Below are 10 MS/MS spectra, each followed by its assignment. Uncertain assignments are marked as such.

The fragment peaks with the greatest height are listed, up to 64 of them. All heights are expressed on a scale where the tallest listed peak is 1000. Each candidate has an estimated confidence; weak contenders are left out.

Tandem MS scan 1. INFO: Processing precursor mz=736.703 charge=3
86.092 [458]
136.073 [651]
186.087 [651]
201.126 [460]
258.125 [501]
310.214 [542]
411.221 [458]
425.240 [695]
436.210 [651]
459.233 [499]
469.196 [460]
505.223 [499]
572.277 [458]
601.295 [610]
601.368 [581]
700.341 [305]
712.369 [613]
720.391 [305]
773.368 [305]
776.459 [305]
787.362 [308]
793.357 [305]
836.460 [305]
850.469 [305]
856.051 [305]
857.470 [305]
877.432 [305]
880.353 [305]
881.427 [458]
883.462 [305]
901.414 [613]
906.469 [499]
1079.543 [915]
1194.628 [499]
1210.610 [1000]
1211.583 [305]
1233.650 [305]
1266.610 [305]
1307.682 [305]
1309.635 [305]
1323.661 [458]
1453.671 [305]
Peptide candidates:
* GQGNFFSFLPVLNWASMHR [90%]
PTMs: none; Monoisotopic mass: 2207.0735 Da; Neutral mass: 2207.087 Da
Peak assignments:
86.092 [458] none
136.073 [651] none
186.087 [651] b2
201.126 [460] none
258.125 [501] none
310.214 [542] none
411.221 [458] none
425.240 [695] none
436.210 [651] none
459.233 [499] none
469.196 [460] none
505.223 [499] none
572.277 [458] none
601.295 [610] y5
601.368 [581] none
700.341 [305] none
712.369 [613] none
720.391 [305] none
773.368 [305] none
776.459 [305] none
787.362 [308] y6
793.357 [305] none
836.460 [305] none
850.469 [305] none
856.051 [305] none
857.470 [305] none
877.432 [305] none
880.353 [305] none
881.427 [458] none
883.462 [305] none
901.414 [613] y7
906.469 [499] none
1079.543 [915] none
1194.628 [499] none
1210.610 [1000] y10
1211.583 [305] none
1233.650 [305] none
1266.610 [305] none
1307.682 [305] b12
1309.635 [305] none
1323.661 [458] none
1453.671 [305] none

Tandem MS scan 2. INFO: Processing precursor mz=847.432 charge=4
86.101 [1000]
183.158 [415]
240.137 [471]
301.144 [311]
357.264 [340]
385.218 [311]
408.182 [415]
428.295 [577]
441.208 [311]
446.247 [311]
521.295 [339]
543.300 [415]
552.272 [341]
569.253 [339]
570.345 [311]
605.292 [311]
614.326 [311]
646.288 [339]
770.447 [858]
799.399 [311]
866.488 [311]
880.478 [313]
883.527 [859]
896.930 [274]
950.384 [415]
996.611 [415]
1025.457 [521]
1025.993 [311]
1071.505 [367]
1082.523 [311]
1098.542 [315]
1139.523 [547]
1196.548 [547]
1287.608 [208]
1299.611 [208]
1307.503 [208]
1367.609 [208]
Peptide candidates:
* DSQKPTSPLQSAGDHLEEELDLLLNLDAPIK [60%]
Neutral mass: 3385.699 Da
Peak assignments:
86.101 [1000] none
183.158 [415] none
240.137 [471] none
301.144 [311] none
357.264 [340] none
385.218 [311] none
408.182 [415] none
428.295 [577] y4
441.208 [311] b4-H2O
446.247 [311] none
521.295 [339] none
543.300 [415] none
552.272 [341] none
569.253 [339] none
570.345 [311] none
605.292 [311] none
614.326 [311] none
646.288 [339] none
770.447 [858] y7
799.399 [311] none
866.488 [311] y8-NH3
880.478 [313] none
883.527 [859] y8
896.930 [274] none
950.384 [415] none
996.611 [415] y9
1025.457 [521] b19++
1025.993 [311] none
1071.505 [367] none
1082.523 [311] none
1098.542 [315] none
1139.523 [547] b21++
1196.548 [547] none
1287.608 [208] none
1299.611 [208] none
1307.503 [208] none
1367.609 [208] none

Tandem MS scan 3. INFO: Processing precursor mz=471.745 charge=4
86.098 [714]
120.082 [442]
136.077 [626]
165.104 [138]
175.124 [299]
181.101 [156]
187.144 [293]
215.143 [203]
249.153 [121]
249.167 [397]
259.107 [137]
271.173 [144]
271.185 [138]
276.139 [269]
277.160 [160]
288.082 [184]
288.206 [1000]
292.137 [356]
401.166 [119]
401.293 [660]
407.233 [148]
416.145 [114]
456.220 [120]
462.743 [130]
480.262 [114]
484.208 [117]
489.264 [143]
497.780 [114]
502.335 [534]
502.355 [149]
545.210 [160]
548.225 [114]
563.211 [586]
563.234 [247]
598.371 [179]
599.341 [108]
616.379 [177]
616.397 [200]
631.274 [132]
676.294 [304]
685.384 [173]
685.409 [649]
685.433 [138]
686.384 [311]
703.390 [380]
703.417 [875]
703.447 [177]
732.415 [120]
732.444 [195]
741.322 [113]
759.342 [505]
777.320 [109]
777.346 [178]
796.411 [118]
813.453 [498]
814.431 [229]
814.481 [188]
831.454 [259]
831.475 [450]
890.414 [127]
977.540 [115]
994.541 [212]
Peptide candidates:
* FQDGDLTLYQSNTILR [99%]
PTMs: none; Monoisotopic mass: 1882.9425 Da; Neutral mass: 1882.951 Da
Peak assignments:
86.098 [714] immonium L/I
120.082 [442] immonium F
136.077 [626] immonium Y
165.104 [138] none
175.124 [299] y1
181.101 [156] none
187.144 [293] internal LT-CO
215.143 [203] internal LT
249.153 [121] none
249.167 [397] none
259.107 [137] b2-NH3
271.173 [144] y2-NH3
271.185 [138] none
276.139 [269] b2
277.160 [160] none
288.082 [184] internal DGD
288.206 [1000] y2
292.137 [356] none
401.166 [119] none
401.293 [660] y3
407.233 [148] y7-H2O++
416.145 [114] internal QDGD
456.220 [120] none
462.743 [130] none
480.262 [114] none
484.208 [117] none
489.264 [143] y8-NH3++
497.780 [114] y8++
502.335 [534] y4
502.355 [149] none
545.210 [160] b5-H2O
548.225 [114] none
563.211 [586] b5
563.234 [247] none
598.371 [179] y5-H2O
599.341 [108] y5-NH3
616.379 [177] y5
616.397 [200] none
631.274 [132] none
676.294 [304] b6
685.384 [173] none
685.409 [649] y6-H2O
685.433 [138] none
686.384 [311] y6-NH3
703.390 [380] none
703.417 [875] y6
703.447 [177] none
732.415 [120] none
732.444 [195] none
741.322 [113] none
759.342 [505] b7-H2O
777.320 [109] none
777.346 [178] b7
796.411 [118] y14-NH3++
813.453 [498] y7-H2O
814.431 [229] y7-NH3
814.481 [188] none
831.454 [259] none
831.475 [450] y7
890.414 [127] b8
977.540 [115] none
994.541 [212] y8

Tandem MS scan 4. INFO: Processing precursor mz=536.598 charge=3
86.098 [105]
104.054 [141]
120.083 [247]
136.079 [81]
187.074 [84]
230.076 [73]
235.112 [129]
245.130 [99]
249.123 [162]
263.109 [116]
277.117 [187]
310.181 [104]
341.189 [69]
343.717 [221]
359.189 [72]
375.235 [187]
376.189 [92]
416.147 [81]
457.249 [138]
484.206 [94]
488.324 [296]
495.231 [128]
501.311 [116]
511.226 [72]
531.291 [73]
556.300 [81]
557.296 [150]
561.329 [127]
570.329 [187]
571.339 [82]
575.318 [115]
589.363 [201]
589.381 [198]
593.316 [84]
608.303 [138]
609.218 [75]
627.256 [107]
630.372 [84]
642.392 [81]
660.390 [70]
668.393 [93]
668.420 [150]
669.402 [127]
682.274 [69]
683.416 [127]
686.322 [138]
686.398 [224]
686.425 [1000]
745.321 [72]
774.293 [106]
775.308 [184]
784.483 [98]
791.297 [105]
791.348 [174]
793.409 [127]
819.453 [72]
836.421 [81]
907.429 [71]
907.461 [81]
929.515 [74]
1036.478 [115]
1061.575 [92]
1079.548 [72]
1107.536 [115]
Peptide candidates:
* GEDNIDFMPTILSR [99%]
PTMs: none; Monoisotopic mass: 1606.7661 Da; Neutral mass: 1606.772 Da
Peak assignments:
86.098 [105] immonium L/I
104.054 [141] immonium M
120.083 [247] immonium F
136.079 [81] none
187.074 [84] b2
230.076 [73] none
235.112 [129] none
245.130 [99] y2-NH3
249.123 [162] none
263.109 [116] none
277.117 [187] none
310.181 [104] none
341.189 [69] none
343.717 [221] y6++
359.189 [72] none
375.235 [187] y3
376.189 [92] internal IDF
416.147 [81] b4
457.249 [138] none
484.206 [94] none
488.324 [296] y4
495.231 [128] none
501.311 [116] none
511.226 [72] b5-H2O
531.291 [73] y9-H2O++
556.300 [81] none
557.296 [150] none
561.329 [127] none
570.329 [187] none
571.339 [82] none
575.318 [115] none
589.363 [201] y5
589.381 [198] none
593.316 [84] none
608.303 [138] none
609.218 [75] none
627.256 [107] none
630.372 [84] none
642.392 [81] none
660.390 [70] none
668.393 [93] none
668.420 [150] y6-H2O
669.402 [127] y6-NH3
682.274 [69] none
683.416 [127] none
686.322 [138] none
686.398 [224] none
686.425 [1000] y6
745.321 [72] none
774.293 [106] b7-NH3
775.308 [184] none
784.483 [98] none
791.297 [105] none
791.348 [174] none
793.409 [127] none
819.453 [72] none
836.421 [81] none
907.429 [71] none
907.461 [81] none
929.515 [74] none
1036.478 [115] none
1061.575 [92] y9-H2O
1079.548 [72] y9
1107.536 [115] none

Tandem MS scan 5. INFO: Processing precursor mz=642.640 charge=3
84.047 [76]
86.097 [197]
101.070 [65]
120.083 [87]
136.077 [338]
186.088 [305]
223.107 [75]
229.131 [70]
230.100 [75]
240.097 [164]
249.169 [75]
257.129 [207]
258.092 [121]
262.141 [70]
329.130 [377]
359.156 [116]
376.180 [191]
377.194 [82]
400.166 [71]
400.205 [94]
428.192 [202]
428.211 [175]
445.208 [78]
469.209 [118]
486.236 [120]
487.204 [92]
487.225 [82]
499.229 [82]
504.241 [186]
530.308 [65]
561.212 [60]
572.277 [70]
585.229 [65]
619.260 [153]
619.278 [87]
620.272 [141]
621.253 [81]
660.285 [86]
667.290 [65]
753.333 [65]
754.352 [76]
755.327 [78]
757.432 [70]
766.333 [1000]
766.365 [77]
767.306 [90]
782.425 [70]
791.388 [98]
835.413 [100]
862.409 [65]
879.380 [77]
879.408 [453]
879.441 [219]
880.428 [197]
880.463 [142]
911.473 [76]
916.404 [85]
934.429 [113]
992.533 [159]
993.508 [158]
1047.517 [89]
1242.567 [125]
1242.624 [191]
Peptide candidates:
* NAAPC[Carbamidomethyl]AVSYLLFDQNDK [99%]
PTMs: carbamidomethylation on C5; Monoisotopic mass: 1924.8989 Da; Neutral mass: 1924.898 Da
Peak assignments:
84.047 [76] none
86.097 [197] immonium L/I
101.070 [65] immonium Q
120.083 [87] immonium F
136.077 [338] immonium Y
186.088 [305] b2
223.107 [75] none
229.131 [70] a3
230.100 [75] none
240.097 [164] b3-NH3
249.169 [75] none
257.129 [207] b3
258.092 [121] internal PC[Carbamidomethyl]
262.141 [70] y2
329.130 [377] internal APC[Carbamidomethyl]
359.156 [116] y3-NH3
376.180 [191] y3
377.194 [82] none
400.166 [71] internal AAPC[Carbamidomethyl]
400.205 [94] none
428.192 [202] none
428.211 [175] none
445.208 [78] none
469.209 [118] none
486.236 [120] y4-H2O
487.204 [92] none
487.225 [82] none
499.229 [82] none
504.241 [186] y4
530.308 [65] none
561.212 [60] none
572.277 [70] none
585.229 [65] none
619.260 [153] y5
619.278 [87] none
620.272 [141] none
621.253 [81] none
660.285 [86] none
667.290 [65] b7-NH3
753.333 [65] b8-H2O
754.352 [76] none
755.327 [78] none
757.432 [70] none
766.333 [1000] y6
766.365 [77] none
767.306 [90] none
782.425 [70] none
791.388 [98] none
835.413 [100] y14++
862.409 [65] y7-NH3
879.380 [77] none
879.408 [453] y7
879.441 [219] none
880.428 [197] none
880.463 [142] none
911.473 [76] none
916.404 [85] b9-H2O
934.429 [113] none
992.533 [159] none
993.508 [158] none
1047.517 [89] none
1242.567 [125] none
1242.624 [191] y10

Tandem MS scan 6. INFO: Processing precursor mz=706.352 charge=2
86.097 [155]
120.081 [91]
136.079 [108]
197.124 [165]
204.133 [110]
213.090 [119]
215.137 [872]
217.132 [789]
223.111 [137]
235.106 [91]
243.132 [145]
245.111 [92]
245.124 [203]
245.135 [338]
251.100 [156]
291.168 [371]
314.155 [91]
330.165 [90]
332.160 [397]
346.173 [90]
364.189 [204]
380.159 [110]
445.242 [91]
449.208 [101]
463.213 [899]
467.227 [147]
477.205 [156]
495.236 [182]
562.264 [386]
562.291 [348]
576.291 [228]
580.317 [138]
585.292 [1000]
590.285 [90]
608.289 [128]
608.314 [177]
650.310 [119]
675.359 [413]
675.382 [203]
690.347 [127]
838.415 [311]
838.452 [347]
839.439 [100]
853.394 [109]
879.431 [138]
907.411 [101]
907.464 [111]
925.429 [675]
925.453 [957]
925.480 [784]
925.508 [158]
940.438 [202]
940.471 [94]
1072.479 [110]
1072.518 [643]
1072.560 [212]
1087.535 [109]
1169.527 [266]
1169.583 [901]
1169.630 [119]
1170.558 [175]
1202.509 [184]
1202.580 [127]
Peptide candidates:
* EIPFSYLVGDSGK [99%]
PTMs: none; Monoisotopic mass: 1410.7031 Da; Neutral mass: 1410.689 Da
Peak assignments:
86.097 [155] immonium L/I
120.081 [91] immonium F
136.079 [108] immonium Y
197.124 [165] none
204.133 [110] y2
213.090 [119] none
215.137 [872] a2
217.132 [789] none
223.111 [137] none
235.106 [91] internal FS
243.132 [145] b2
245.111 [92] none
245.124 [203] none
245.135 [338] none
251.100 [156] internal SY
291.168 [371] y3
314.155 [91] none
330.165 [90] none
332.160 [397] internal PFS
346.173 [90] none
364.189 [204] none
380.159 [110] none
445.242 [91] internal IPFS
449.208 [101] none
463.213 [899] y5
467.227 [147] none
477.205 [156] none
495.236 [182] none
562.264 [386] none
562.291 [348] y6
576.291 [228] y11-H2O++
580.317 [138] none
585.292 [1000] y11++
590.285 [90] none
608.289 [128] none
608.314 [177] none
650.310 [119] none
675.359 [413] y7
675.382 [203] none
690.347 [127] none
838.415 [311] y8
838.452 [347] none
839.439 [100] none
853.394 [109] none
879.431 [138] none
907.411 [101] none
907.464 [111] y9-H2O
925.429 [675] none
925.453 [957] y9
925.480 [784] none
925.508 [158] none
940.438 [202] none
940.471 [94] none
1072.479 [110] none
1072.518 [643] y10
1072.560 [212] none
1087.535 [109] none
1169.527 [266] none
1169.583 [901] y11
1169.630 [119] none
1170.558 [175] none
1202.509 [184] none
1202.580 [127] none

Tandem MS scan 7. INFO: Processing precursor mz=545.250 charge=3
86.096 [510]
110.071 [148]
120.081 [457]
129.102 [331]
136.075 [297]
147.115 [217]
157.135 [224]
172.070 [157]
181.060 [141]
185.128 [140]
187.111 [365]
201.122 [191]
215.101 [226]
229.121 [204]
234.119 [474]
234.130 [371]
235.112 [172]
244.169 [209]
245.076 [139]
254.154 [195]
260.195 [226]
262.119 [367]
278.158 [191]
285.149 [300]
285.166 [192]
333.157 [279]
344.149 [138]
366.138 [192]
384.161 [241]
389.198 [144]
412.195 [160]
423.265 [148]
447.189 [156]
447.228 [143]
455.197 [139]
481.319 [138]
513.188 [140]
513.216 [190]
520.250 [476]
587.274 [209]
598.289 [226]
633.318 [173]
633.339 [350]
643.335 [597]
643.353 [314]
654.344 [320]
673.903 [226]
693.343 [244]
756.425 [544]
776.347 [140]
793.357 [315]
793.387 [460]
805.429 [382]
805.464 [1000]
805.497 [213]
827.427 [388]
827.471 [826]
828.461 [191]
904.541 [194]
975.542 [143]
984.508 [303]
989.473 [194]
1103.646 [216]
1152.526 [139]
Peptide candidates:
* FSYDLSQC[Carbamidomethyl]INQMK [99%]
PTMs: carbamidomethylation on C8; Monoisotopic mass: 1632.7276 Da; Neutral mass: 1632.728 Da
Peak assignments:
86.096 [510] immonium L/I
110.071 [148] none
120.081 [457] immonium F
129.102 [331] y1-H2O
136.075 [297] immonium Y
147.115 [217] y1
157.135 [224] none
172.070 [157] none
181.060 [141] none
185.128 [140] none
187.111 [365] none
201.122 [191] none
215.101 [226] none
229.121 [204] none
234.119 [474] none
234.130 [371] none
235.112 [172] b2
244.169 [209] none
245.076 [139] none
254.154 [195] none
260.195 [226] none
262.119 [367] none
278.158 [191] y2
285.149 [300] none
285.166 [192] none
333.157 [279] none
344.149 [138] none
366.138 [192] none
384.161 [241] none
389.198 [144] none
412.195 [160] none
423.265 [148] none
447.189 [156] none
447.228 [143] none
455.197 [139] none
481.319 [138] none
513.188 [140] b4
513.216 [190] none
520.250 [476] y4
587.274 [209] none
598.289 [226] none
633.318 [173] none
633.339 [350] y5
643.335 [597] none
643.353 [314] none
654.344 [320] none
673.903 [226] none
693.343 [244] none
756.425 [544] none
776.347 [140] y6-NH3
793.357 [315] y6
793.387 [460] none
805.429 [382] none
805.464 [1000] none
805.497 [213] none
827.427 [388] none
827.471 [826] none
828.461 [191] none
904.541 [194] none
975.542 [143] none
984.508 [303] none
989.473 [194] none
1103.646 [216] none
1152.526 [139] none

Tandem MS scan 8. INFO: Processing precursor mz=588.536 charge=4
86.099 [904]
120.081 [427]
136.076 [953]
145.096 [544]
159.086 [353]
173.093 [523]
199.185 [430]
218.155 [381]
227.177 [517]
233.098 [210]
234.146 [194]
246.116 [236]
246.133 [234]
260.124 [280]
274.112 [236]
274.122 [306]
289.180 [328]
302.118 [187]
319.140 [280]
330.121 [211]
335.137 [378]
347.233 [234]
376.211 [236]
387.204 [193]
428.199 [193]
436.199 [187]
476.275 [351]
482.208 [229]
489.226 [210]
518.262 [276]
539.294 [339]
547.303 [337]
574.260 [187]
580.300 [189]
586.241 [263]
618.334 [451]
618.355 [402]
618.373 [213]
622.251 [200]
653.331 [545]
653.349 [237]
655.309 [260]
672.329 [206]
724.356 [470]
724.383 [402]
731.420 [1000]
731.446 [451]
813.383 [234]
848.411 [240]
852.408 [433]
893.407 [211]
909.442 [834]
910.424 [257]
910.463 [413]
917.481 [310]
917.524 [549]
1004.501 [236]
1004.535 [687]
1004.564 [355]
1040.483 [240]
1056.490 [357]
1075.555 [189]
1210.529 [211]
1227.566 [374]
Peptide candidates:
* IIMTSSASGIYGNFGQANYSAAK [90%]
PTMs: none; Monoisotopic mass: 2350.1263 Da; Neutral mass: 2350.115 Da
Peak assignments:
86.099 [904] immonium L/I
120.081 [427] immonium F
136.076 [953] immonium Y
145.096 [544] y3++
159.086 [353] none
173.093 [523] none
199.185 [430] none
218.155 [381] none
227.177 [517] b2
233.098 [210] none
234.146 [194] none
246.116 [236] none
246.133 [234] none
260.124 [280] none
274.112 [236] none
274.122 [306] none
289.180 [328] y3
302.118 [187] none
319.140 [280] internal GNF
330.121 [211] none
335.137 [378] none
347.233 [234] none
376.211 [236] y4
387.204 [193] none
428.199 [193] none
436.199 [187] none
476.275 [351] none
482.208 [229] none
489.226 [210] none
518.262 [276] none
539.294 [339] none
547.303 [337] none
574.260 [187] none
580.300 [189] none
586.241 [263] none
618.334 [451] none
618.355 [402] none
618.373 [213] none
622.251 [200] none
653.331 [545] y6
653.349 [237] none
655.309 [260] none
672.329 [206] none
724.356 [470] y7
724.383 [402] none
731.420 [1000] none
731.446 [451] none
813.383 [234] none
848.411 [240] b9
852.408 [433] y8
893.407 [211] none
909.442 [834] y9
910.424 [257] none
910.463 [413] none
917.481 [310] none
917.524 [549] none
1004.501 [236] none
1004.535 [687] none
1004.564 [355] none
1040.483 [240] none
1056.490 [357] y10
1075.555 [189] none
1210.529 [211] y12-NH3
1227.566 [374] y12

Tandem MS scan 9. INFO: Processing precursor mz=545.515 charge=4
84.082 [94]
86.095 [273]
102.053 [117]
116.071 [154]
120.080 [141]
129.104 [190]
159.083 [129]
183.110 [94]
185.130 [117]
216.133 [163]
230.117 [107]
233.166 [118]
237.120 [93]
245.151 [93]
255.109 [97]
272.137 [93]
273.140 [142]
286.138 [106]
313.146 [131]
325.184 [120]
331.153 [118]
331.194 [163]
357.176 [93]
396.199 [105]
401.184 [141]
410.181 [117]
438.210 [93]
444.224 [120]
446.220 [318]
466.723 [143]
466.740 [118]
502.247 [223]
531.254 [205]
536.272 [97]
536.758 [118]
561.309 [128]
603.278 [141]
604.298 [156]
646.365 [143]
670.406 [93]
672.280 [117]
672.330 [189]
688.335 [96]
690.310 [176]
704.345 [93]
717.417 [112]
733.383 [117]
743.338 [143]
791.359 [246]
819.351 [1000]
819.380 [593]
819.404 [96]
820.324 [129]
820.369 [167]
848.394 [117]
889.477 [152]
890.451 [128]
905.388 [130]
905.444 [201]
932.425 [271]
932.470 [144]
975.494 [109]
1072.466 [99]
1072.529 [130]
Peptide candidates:
* DRPSFSEIASALGDSTVDSKP [99%]
PTMs: none; Monoisotopic mass: 2178.0441 Da; Neutral mass: 2178.031 Da
Peak assignments:
84.082 [94] none
86.095 [273] immonium L/I
102.053 [117] immonium E
116.071 [154] y1
120.080 [141] immonium F
129.104 [190] none
159.083 [129] none
183.110 [94] none
185.130 [117] none
216.133 [163] none
230.117 [107] none
233.166 [118] none
237.120 [93] none
245.151 [93] none
255.109 [97] b2-NH3
272.137 [93] b2
273.140 [142] none
286.138 [106] internal LGD
313.146 [131] none
325.184 [120] none
331.153 [118] none
331.194 [163] y3
357.176 [93] internal ALGD
396.199 [105] none
401.184 [141] b7-H2O++
410.181 [117] b7++
438.210 [93] b4-H2O
444.224 [120] none
446.220 [318] y4
466.723 [143] b8++
466.740 [118] none
502.247 [223] b9++
531.254 [205] none
536.272 [97] y11-H2O++
536.758 [118] b10-H2O++
561.309 [128] none
603.278 [141] b5
604.298 [156] none
646.365 [143] none
670.406 [93] none
672.280 [117] none
672.330 [189] y14-NH3++
688.335 [96] none
690.310 [176] b6
704.345 [93] none
717.417 [112] none
733.383 [117] y7
743.338 [143] none
791.359 [246] a7
819.351 [1000] b7
819.380 [593] none
819.404 [96] none
820.324 [129] none
820.369 [167] none
848.394 [117] y8
889.477 [152] none
890.451 [128] none
905.388 [130] none
905.444 [201] none
932.425 [271] b8
932.470 [144] none
975.494 [109] none
1072.466 [99] none
1072.529 [130] y11-NH3

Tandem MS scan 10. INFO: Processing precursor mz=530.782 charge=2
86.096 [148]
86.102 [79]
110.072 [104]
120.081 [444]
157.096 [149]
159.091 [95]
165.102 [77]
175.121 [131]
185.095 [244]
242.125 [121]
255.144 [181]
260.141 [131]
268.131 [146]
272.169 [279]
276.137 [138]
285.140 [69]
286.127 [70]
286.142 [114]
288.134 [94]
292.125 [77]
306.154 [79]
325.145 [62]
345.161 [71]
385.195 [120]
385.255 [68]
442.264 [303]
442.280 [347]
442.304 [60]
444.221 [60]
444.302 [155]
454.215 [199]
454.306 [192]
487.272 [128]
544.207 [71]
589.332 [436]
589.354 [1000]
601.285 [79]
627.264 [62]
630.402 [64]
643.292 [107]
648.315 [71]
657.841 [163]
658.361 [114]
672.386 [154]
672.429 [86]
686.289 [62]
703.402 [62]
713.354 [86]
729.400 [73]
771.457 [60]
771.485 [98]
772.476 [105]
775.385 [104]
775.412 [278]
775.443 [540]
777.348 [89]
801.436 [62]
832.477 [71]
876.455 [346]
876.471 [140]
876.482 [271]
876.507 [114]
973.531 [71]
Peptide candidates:
* SPTWFGIPR [99%]
PTMs: none; Monoisotopic mass: 1059.5502 Da; Neutral mass: 1059.549 Da
Peak assignments:
86.096 [148] immonium L/I
86.102 [79] none
110.072 [104] none
120.081 [444] immonium F
157.096 [149] a2
159.091 [95] immonium W
165.102 [77] none
175.121 [131] y1
185.095 [244] b2
242.125 [121] none
255.144 [181] y2-NH3
260.141 [131] internal TW-CO
268.131 [146] b3-H2O
272.169 [279] y2
276.137 [138] none
285.140 [69] none
286.127 [70] none
286.142 [114] b3
288.134 [94] internal TW
292.125 [77] none
306.154 [79] none
325.145 [62] none
345.161 [71] none
385.195 [120] none
385.255 [68] y3
442.264 [303] none
442.280 [347] y4
442.304 [60] none
444.221 [60] none
444.302 [155] none
454.215 [199] b4-H2O
454.306 [192] none
487.272 [128] y8++
544.207 [71] none
589.332 [436] none
589.354 [1000] y5
601.285 [79] b5-H2O
627.264 [62] none
630.402 [64] none
643.292 [107] none
648.315 [71] none
657.841 [163] none
658.361 [114] none
672.386 [154] none
672.429 [86] none
686.289 [62] none
703.402 [62] none
713.354 [86] none
729.400 [73] none
771.457 [60] none
771.485 [98] none
772.476 [105] none
775.385 [104] none
775.412 [278] y6
775.443 [540] none
777.348 [89] none
801.436 [62] none
832.477 [71] none
876.455 [346] none
876.471 [140] y7
876.482 [271] none
876.507 [114] none
973.531 [71] y8

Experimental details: Origin (species): Homo sapiens. Shotgun proteome profiling of a human induced pluripotent stem cell line using a long monolithic silica C18 column without prefractionation. Replicate injections were measured to build a protein database; no experimental comparison is designed. Protein digestion was performed with trypsin. Measured on TripleTOF 5600.